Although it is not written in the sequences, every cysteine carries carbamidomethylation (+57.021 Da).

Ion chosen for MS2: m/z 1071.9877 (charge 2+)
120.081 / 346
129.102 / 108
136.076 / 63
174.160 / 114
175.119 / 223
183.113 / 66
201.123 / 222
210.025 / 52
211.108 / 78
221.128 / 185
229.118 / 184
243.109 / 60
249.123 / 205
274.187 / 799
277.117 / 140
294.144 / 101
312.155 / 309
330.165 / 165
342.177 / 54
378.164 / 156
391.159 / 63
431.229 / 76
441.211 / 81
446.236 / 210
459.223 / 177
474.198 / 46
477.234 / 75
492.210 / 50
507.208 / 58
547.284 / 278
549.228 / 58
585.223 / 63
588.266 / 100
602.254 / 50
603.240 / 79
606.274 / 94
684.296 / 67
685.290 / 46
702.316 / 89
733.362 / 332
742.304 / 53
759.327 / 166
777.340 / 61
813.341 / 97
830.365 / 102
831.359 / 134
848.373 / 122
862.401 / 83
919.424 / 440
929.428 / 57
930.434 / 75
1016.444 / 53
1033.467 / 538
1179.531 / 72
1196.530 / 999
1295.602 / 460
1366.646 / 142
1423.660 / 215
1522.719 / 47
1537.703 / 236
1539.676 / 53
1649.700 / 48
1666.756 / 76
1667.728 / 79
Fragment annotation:
  175.119 y1
  274.187 y2
  446.236 y4
  547.284 y5
  733.362 y6
  862.401 y7
  919.424 y8
  1033.467 y9
  1196.530 y10
  1295.602 y11
  1366.646 y12
  1423.660 y13
  1537.703 y14
  1666.756 y15
  229.118 b2
  330.165 b3
  477.234 b4
  606.274 b5
  777.340 b7
  848.373 b8
  1016.444 y9-NH3
  211.108 b2-H2O
  312.155 b3-H2O
  459.223 b4-H2O
  588.266 b5-H2O
  759.327 b7-H2O
  830.365 b8-H2O
  831.359 b8-NH3
  929.428 b9-H2O
  201.123 a2
  221.128 internal TF-CO
  243.109 internal NGA
  249.123 internal TF
  277.117 internal FE
  342.177 internal NGAV
  378.164 internal TFE
  391.159 internal FEN
  474.198 internal GEWT
  492.210 internal TFEN
  120.081 F immonium
  136.076 Y immonium
Ranking:
#1 EVTFENGAVYNGEWTGDVR: 99%
Elemental formula: C94H135N25O33
Calculated monoisotopic mass: 2141.9654 Da
Precursor error: -2.1 ppm
Share of listed intensity explained: 84%
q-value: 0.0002
Source protein: MORN repeat protein, putative (BN1205_006190, B6KGM6)
Residues: 40-58
Precursor neutral mass: 2141.961 Da

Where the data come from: The sample was sourced from Toxoplasma gondii RH. Experimental condition: strain: RH Δku80 TATi; material: tachyzoites; treatment: biotin; dose: 150 µM; time: 24 h; medium: ED1 medium in human foreskin fibroblasts; extract: streptavidin pulldown. Proteins were subjected to digestion with trypsin. MS instrument: Q Exactive.